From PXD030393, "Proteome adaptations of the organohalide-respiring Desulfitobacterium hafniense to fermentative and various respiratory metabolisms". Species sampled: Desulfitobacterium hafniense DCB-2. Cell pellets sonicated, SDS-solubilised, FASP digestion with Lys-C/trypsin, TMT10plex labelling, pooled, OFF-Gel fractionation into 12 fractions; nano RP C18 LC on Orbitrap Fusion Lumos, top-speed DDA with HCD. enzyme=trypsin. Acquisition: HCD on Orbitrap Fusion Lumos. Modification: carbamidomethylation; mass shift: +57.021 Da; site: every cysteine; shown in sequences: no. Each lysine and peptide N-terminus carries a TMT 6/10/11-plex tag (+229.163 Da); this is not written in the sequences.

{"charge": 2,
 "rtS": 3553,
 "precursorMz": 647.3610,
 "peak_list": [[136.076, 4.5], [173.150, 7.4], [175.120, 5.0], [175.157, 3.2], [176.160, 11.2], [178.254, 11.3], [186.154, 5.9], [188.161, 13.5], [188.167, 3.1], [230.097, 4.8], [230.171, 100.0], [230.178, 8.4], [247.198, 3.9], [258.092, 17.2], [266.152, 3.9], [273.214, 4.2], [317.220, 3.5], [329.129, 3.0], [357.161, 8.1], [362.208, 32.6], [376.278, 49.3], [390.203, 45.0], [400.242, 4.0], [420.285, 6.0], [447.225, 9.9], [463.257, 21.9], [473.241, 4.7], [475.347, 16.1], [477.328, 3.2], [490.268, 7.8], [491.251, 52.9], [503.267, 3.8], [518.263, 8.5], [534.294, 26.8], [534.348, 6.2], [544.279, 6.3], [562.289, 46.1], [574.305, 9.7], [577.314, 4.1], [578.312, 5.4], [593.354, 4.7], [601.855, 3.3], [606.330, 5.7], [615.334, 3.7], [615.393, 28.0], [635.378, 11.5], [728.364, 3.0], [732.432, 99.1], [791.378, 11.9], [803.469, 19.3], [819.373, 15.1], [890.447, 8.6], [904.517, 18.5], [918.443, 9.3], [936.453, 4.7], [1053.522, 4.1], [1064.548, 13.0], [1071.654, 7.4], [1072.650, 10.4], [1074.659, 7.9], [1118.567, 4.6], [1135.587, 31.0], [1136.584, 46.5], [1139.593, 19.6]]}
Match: CTAPCVK
Estimated confidence: 0.99
Runners-up: n/a
PTMs: only the fixed ones
Organism: Desulfitobacterium hafniense
Observed mass: 1292.707 Da
Fragment assignments: 230.10 [int PC-CO] | 230.17 [cleaved tag] | 258.09 [int PC] | 329.13 [int APC] | 357.16 [int PCV] | 362.21 [a1] | 376.28 [y1] | 390.20 [b1] | 463.26 [a2] | 473.24 [b2-H2O] | 475.35 [y2] | 491.25 [b2] | 534.29 [a3] | 544.28 [b3-H2O] | 562.29 [b3] | 635.38 [y3] | 732.43 [y4] | 791.38 [a5] | 803.47 [y5] | 819.37 [b5] | 890.45 [a6] | 904.52 [y6] | 918.44 [b6]